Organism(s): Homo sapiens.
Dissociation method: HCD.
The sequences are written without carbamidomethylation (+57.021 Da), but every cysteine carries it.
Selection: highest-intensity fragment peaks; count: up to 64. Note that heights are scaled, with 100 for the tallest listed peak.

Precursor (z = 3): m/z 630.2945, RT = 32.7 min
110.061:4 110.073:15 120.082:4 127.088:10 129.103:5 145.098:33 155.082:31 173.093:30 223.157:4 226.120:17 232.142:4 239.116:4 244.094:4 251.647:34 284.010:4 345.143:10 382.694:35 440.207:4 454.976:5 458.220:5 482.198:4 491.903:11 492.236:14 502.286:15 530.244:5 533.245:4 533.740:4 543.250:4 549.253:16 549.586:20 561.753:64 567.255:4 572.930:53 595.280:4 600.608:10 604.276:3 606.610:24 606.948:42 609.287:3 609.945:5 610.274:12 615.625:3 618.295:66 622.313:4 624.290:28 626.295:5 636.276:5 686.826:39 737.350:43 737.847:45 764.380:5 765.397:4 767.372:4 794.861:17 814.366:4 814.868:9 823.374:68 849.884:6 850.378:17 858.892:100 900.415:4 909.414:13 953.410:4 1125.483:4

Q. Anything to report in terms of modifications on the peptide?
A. Yes. The peptide carries the following: deamidation on N15.

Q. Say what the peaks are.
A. y_6 764.38, y_6^2+ 382.69, y_7^2+ 440.21, y_9^2+ 533.25, y_10^2+ 561.75, y_11^2+ 618.30, y_12^2+ 686.83, y_13^2+ 737.35, y_14^2+ 794.86, y_15^2+ 823.37, y_15^3+ 549.25, y_16^2+ 858.89, y_16^3+ 572.93, y_17^2+ 909.41, y_17^3+ 606.61, b_2 173.09, b_8 767.37, b_12 1125.48, y_11-18^2+ 609.29, y_15-18^2+ 814.37, y_15-17^2+ 814.87, y_16-18^2+ 849.88, y_16-17^2+ 850.38, y_17-18^2+ 900.42, b_2-18 155.08, b_3-18 226.12, b_7-18 636.28, a_2 145.10, parent-18^3+ 624.29, int AGD 244.09, Imm-H 110.07, Imm-F 120.08, y_15^3+ 13C 549.59, y_17^3+ 13C 606.95, y_13^2+ 13C 737.85

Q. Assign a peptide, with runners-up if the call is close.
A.
1. ATAGDTHLGGEDFDN[Deamidated]RLV [0.90]